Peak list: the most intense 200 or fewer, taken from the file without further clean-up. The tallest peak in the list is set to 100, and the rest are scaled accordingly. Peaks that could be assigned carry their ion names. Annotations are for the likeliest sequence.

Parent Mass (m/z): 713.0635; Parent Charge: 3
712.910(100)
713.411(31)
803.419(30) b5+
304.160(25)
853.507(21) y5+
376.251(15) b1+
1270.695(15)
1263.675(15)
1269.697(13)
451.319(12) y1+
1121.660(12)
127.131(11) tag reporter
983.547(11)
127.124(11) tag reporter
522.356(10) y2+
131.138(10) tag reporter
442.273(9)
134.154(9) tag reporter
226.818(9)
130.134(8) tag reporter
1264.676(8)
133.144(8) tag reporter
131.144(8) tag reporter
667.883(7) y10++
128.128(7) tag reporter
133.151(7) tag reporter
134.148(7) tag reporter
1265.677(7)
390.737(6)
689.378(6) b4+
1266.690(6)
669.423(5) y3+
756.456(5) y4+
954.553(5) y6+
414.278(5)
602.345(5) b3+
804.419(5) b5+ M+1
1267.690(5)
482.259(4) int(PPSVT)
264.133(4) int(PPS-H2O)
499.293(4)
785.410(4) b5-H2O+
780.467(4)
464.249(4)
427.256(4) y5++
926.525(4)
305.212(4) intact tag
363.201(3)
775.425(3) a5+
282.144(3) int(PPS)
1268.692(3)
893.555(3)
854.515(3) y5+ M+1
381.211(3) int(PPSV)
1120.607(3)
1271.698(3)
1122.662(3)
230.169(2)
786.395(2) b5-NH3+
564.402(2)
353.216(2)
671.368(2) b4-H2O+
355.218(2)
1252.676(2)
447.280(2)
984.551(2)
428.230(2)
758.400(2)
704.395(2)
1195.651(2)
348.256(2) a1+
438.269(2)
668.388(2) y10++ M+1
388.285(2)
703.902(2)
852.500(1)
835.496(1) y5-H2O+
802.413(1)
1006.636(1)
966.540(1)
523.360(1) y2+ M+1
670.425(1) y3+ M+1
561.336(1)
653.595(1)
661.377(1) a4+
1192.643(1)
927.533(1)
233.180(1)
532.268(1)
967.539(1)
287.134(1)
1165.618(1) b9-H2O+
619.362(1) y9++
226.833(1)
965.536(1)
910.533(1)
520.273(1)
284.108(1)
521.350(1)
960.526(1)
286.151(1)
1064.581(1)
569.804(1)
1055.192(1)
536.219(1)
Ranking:
1) (+304.21)-APESNPPSVTPSFAK(+304.21)	confident
Formula: C84[13C]14H155N19[15N]4O29; Calculated mass: 2136.1712 Da; Precursor error: -1.2 ppm; Explained intensity: 42%; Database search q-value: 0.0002; Species: Bdellovibrio bacteriovorus

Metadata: The biological source of the sample is Bdellovibrio bacteriovorus HD100. Sample conditions: strain: HD100 and K-12 MG1655; material: cell pellet; genotype: wild type; medium: Ca/HEPES buffer. Cleaved with trypsin. What were the spectra measured on? Orbitrap Fusion Lumos.